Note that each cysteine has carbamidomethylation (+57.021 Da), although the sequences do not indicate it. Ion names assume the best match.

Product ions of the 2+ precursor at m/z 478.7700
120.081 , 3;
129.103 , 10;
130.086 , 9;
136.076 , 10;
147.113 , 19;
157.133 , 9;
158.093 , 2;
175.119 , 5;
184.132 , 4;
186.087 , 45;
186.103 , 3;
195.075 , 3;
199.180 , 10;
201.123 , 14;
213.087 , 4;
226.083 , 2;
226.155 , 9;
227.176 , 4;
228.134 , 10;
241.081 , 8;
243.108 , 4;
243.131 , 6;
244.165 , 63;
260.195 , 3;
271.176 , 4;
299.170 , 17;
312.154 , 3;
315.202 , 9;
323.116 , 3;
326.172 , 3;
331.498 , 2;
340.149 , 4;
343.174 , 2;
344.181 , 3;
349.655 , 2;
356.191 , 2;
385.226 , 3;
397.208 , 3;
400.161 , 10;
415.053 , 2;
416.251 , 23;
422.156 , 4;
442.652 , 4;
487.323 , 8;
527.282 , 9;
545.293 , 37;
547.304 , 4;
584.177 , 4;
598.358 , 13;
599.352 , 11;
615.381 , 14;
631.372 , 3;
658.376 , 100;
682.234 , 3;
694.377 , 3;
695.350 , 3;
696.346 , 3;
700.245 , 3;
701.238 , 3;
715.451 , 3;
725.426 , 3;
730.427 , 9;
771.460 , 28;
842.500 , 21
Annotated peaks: 147.11 y1 +K, 244.17 y2 +P, 315.20 y3 +A, 416.25 y4 +T, 545.29 y5 +E, 658.38 y6 +L, 771.46 y7 +I, 842.50 y8 +A, 186.09 b2 +(carb)-AA, 299.17 b3 +I, 129.10 y1-H2O, 130.09 y1-NH3, 226.16 y2-H2O, 527.28 y5-H2O, 158.09 a2, 271.18 a3, 199.18 int. IL-CO, 227.18 int. IL, 326.17 int. LET-H2O, 344.18 int. LET
Candidates, best first:
* (carb)-AAILETAPK (prob. 0.90)
Mods: carbamylation on the N-terminus | Theoretical neutral mass: 955.5338 Da | Precursor error: -8.8 ppm | Cleavages seen: 8 of 8 | Neutral mass: 955.525 Da | Order taken from the database: none

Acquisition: This one is from Homo sapiens. The sample: run type: fraction series; strain: HEK293; material: cells; fraction: 04. The protease here was trypsin. Fragmentation = HCD.